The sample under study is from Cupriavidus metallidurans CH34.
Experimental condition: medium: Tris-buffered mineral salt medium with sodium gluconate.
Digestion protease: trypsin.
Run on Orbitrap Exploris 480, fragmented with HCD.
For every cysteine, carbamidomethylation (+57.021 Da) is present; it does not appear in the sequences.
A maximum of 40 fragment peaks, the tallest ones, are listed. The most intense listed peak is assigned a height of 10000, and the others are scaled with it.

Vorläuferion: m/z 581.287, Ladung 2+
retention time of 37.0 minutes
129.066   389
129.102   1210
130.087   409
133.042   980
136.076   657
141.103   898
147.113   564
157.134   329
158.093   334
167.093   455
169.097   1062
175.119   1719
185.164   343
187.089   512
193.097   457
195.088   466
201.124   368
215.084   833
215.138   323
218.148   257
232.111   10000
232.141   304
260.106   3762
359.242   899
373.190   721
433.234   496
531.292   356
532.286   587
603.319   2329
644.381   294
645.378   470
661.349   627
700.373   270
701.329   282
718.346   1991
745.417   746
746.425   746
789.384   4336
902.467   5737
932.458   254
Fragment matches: a1 = 133.042, y1-NH3 = 158.093, y1 = 175.119, a2 = 232.111, b2 = 260.106, b3 = 373.190, y5 = 532.286, y6 = 603.319, y7 = 718.346, y8 = 789.384, y9 = 902.467
Best match: CVIADATNAAR
Chance of being right: 0.99
PTMs: only the fixed ones; Elemental formula: C46H80N16O17S; Theoretical neutral mass: 1160.5608 Da; Backbone bonds with an ion: 6 of 10; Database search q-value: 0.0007; From protein: Acyl-CoA dehydrogenase-like protein (Rmet_4575, Q1LEI9); Residues: 199-209